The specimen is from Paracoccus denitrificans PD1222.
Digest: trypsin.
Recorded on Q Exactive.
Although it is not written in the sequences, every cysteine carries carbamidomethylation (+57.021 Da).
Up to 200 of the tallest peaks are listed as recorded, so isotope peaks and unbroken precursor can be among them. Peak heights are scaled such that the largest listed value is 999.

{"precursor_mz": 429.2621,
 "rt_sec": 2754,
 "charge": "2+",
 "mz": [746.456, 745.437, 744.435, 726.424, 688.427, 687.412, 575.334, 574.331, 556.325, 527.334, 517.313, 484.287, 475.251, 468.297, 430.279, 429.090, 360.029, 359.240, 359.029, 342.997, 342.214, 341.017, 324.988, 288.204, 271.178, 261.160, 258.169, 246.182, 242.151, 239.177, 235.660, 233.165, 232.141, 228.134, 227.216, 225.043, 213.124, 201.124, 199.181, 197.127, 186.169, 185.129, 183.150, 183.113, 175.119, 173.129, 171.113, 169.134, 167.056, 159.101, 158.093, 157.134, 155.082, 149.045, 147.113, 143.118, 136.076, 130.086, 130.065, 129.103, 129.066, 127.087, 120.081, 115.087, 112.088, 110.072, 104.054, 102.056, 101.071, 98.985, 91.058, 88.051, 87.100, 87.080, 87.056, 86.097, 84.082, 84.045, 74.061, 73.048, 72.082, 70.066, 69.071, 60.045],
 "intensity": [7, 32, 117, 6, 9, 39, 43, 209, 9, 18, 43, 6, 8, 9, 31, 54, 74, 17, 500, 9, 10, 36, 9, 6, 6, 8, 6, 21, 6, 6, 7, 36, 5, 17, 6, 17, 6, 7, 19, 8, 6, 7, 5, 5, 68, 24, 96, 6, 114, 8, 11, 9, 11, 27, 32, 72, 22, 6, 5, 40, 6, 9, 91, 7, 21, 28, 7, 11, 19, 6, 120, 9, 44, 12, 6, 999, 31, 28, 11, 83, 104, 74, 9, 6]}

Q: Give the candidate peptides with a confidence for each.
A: LGLGSAALR (very high)

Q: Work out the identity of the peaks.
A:
* 60.045 = imm. S
* 86.097 = imm. L/I
* 87.100 = imm. L/I isotope
* 112.088 = imm. R-NH3
* 143.118 = a2
* 157.134 = internal-AL-CO
* 158.093 = y1-NH3
* 171.113 = b2
* 175.119 = y1
* 185.129 = internal-AL
* 228.134 = internal-GLG
* 271.178 = y2-NH3
* 288.204 = y2
* 342.214 = y3-NH3
* 359.240 = y3
* 517.313 = y5
* 556.325 = y6-H2O
* 574.331 = y6
* 575.334 = y6 isotope
* 687.412 = y7
* 726.424 = y8-H2O
* 744.435 = y8
* 745.437 = y8 isotope

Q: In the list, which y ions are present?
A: y1, y2, y3, y5, y6, y7 and y8.

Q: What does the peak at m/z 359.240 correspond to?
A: m/z 359.240 represents y3, namely the last 3 residues (ALR), charge 1+.

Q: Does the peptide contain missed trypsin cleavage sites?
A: The peptide contains none.